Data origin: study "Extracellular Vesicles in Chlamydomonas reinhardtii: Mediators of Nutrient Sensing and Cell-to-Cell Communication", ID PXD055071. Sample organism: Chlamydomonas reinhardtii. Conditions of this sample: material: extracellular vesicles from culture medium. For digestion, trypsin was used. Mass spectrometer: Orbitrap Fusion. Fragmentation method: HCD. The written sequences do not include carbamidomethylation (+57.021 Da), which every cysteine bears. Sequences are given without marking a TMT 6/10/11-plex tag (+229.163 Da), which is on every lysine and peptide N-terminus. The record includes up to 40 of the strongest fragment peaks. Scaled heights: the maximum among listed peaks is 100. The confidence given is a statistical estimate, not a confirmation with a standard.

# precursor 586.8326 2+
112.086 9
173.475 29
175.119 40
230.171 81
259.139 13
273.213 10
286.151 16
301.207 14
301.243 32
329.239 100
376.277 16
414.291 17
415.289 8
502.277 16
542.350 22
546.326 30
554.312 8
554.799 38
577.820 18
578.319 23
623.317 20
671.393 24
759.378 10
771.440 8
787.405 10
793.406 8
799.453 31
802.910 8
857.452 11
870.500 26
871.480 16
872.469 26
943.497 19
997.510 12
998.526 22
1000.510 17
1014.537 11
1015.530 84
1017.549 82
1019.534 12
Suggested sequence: ALQEQAQR
Est. probability: 99%
Modifications: only the fixed ones; Chemical formula: C46[13C]4H86N15[15N]O16; Calculated mass: 1171.6512 Da; Matched intensity: 38%; Backbone bonds with an ion: 7 of 7; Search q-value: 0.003; From protein: Flagellar protofilament ribbon protein (RIB43a, Q9M6B0); Protein positions: 309-316; Protein's organism: Chlamydomonas reinhardtii; Neutral mass: 1171.651 Da; Stretches of unproven order: none
Fragment matches: intact tag = 230.171 | y1 = 175.119 | b5 = 799.453 | b6 = 870.500 | y7 = 872.469 | b4 = 671.393 | prec-NH3++ = 578.319 | b3 = 542.350 | prec-H2O++ = 577.820 | b2 = 414.291 | y4 = 502.277 | y2-NH3 = 286.151 | b1 = 301.207 | y6 = 759.378 | a1 = 273.213 | imm R-NH3 = 112.086